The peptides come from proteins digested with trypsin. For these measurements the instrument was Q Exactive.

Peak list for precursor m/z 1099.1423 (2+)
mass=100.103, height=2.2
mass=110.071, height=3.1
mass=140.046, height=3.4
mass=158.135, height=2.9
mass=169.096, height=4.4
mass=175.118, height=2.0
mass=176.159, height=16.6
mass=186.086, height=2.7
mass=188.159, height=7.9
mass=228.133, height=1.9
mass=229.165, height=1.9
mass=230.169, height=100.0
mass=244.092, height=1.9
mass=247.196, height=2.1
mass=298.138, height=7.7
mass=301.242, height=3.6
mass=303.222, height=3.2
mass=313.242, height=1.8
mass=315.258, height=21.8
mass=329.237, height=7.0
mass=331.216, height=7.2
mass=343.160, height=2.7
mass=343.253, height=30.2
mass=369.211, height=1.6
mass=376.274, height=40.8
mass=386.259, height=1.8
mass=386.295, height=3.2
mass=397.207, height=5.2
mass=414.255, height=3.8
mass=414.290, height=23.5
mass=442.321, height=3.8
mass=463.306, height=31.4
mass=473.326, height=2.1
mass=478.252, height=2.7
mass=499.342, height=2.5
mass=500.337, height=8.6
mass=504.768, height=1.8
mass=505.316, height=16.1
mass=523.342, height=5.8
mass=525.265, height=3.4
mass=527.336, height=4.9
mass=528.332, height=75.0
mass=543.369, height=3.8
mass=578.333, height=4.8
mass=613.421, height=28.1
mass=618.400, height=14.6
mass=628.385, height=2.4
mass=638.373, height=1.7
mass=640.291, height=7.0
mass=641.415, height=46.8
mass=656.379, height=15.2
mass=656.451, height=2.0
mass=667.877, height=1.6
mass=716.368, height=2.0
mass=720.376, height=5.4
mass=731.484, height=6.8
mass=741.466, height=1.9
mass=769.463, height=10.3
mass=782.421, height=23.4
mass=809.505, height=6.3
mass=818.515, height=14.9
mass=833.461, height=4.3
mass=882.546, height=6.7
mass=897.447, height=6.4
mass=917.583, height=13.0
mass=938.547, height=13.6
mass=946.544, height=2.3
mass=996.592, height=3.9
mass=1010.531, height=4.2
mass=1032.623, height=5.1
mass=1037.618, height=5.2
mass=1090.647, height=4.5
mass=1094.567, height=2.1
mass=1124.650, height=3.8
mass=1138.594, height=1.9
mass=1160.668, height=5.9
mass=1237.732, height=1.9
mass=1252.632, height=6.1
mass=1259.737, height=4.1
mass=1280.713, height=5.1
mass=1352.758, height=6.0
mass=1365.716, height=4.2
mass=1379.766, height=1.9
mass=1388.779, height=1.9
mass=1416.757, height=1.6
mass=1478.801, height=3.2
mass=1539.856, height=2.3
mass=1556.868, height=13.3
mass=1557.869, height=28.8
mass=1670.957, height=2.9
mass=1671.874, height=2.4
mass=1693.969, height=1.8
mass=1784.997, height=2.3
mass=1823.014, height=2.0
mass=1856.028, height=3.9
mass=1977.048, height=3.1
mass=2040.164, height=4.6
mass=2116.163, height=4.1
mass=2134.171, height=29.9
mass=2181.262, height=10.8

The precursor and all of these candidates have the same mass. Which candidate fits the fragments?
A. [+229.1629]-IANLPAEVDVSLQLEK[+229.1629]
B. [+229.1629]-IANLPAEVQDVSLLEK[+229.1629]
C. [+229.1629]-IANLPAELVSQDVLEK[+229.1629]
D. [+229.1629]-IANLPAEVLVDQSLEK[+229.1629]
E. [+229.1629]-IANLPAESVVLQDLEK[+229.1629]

It is B, [+229.1629]-IANLPAEVQDVSLLEK[+229.1629].

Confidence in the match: confident
Peak annotations: {"y1 +K[+229.1629]": 376.274, "y2 +E": 505.316, "y3 +L": 618.400, "y4 +L": 731.484, "y5 +S": 818.515, "y6 +V": 917.583, "y8 +QD": 1160.668, "y9 +V": 1259.737, "y10 +E": 1388.779, "y12 +PA": 1556.868, "b1 +[+229.1629]-I": 343.253, "b2 +A": 414.290, "b3 +N": 528.332, "b4 +L": 641.415, "b6 +PA": 809.505, "b7 +E": 938.547, "b8 +V": 1037.618, "b11 +QDV": 1379.766, "a1": 315.258, "a2": 386.295, "a3": 500.337, "a4": 613.421, "int(PA)": 169.096, "int(AN)": 186.086, "int(NL)": 228.133, "int(QD)": 244.092, "int(PAE)": 298.138, "int(VQD)": 343.160, "int(PAEV)": 397.207, "int(PAEVQ)": 525.265, "int(PAEVQD)": 640.291, "intact tag": 230.169}